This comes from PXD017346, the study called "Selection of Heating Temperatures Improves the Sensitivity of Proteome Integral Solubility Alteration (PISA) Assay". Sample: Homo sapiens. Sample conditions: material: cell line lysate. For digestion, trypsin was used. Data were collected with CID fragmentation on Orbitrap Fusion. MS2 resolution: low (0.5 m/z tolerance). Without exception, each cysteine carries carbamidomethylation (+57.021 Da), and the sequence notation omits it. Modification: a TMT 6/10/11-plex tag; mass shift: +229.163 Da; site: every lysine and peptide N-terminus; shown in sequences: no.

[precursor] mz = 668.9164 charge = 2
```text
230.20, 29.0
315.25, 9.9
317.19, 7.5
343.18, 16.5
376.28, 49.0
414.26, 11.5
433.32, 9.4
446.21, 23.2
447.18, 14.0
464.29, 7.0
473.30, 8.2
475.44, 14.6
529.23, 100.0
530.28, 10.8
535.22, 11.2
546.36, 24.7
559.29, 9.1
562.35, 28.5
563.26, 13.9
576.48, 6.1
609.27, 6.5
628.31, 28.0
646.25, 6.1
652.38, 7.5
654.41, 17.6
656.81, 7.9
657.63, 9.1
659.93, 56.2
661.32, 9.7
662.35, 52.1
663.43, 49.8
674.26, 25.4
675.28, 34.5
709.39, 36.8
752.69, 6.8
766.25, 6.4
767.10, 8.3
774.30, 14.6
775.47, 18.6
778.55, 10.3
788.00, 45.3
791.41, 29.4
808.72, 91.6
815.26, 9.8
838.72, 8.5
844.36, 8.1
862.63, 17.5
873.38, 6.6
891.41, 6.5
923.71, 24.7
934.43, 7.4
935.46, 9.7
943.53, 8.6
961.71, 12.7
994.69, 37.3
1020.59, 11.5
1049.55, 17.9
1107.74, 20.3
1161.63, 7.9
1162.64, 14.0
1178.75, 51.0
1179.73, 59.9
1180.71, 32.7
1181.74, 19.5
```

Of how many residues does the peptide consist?
Residues: 8.

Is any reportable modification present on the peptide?
None.

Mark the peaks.
y_1: 376.28
y_2: 475.44
y_3: 562.35
y_4: 709.39
y_5: 808.72
y_6: 923.71
y_7: 994.69
b_1: 343.18
b_2: 414.26
b_3: 529.23
b_4: 628.31
b_5: 775.47
b_6: 862.63
b_7: 961.71
y_5-NH3: 791.41
b_6-H2O: 844.36
b_7-H2O: 943.53
a_1: 315.25
prec-H2O++: 659.93
b_3 13C: 530.28
y_3 13C: 563.26

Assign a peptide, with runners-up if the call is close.
  LADVFSVK: 0.99